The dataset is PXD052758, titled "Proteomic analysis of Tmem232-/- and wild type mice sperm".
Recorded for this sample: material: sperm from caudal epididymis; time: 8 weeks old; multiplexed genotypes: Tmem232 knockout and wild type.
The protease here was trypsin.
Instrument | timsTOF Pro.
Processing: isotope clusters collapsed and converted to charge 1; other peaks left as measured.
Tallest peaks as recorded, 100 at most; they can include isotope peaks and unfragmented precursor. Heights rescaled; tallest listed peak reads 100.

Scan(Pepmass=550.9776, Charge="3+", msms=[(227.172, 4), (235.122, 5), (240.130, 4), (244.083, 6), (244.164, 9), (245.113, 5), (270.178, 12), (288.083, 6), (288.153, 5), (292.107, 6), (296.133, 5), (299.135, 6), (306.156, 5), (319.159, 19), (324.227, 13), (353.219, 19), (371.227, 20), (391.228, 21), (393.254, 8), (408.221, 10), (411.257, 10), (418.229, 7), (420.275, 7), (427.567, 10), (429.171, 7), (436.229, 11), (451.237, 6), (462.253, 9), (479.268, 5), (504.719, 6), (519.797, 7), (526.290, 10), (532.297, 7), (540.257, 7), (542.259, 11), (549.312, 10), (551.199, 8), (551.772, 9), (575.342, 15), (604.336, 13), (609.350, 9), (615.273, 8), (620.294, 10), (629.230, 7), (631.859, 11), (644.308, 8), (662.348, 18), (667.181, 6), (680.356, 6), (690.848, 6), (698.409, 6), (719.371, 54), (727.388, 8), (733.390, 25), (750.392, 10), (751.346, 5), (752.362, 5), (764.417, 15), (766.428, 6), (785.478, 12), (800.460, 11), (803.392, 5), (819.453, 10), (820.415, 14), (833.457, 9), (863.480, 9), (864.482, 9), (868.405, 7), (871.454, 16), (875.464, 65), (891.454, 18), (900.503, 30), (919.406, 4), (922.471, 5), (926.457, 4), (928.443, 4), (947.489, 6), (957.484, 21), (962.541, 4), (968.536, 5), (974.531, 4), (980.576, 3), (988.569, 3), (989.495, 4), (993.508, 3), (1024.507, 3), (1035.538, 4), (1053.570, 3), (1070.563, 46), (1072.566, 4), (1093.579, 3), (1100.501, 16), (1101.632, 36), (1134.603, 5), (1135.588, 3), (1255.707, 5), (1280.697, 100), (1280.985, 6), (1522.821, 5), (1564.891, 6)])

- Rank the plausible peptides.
  * EKIPIISHAMLVGDK - 0.98

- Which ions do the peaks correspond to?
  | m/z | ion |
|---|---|
| 1280.697 | y12 |
| 1070.563 | y10 |
| 733.390 | y7 |
| 957.484 | y9 |
| 371.227 | b3 |
| 319.159 | y3 |
| 353.219 | b3-H2O |
| 662.348 | y6 |
| 324.227 | int(IPI) |
| 270.178 | int(LVG) |
| 411.257 | int(PIIS) |
| 418.229 | y4 |
| 296.133 | int(SHA) |
| 245.113 | y2-NH3 |
| 240.130 | b2-H2O |

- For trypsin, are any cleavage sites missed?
  1 in total, after K2.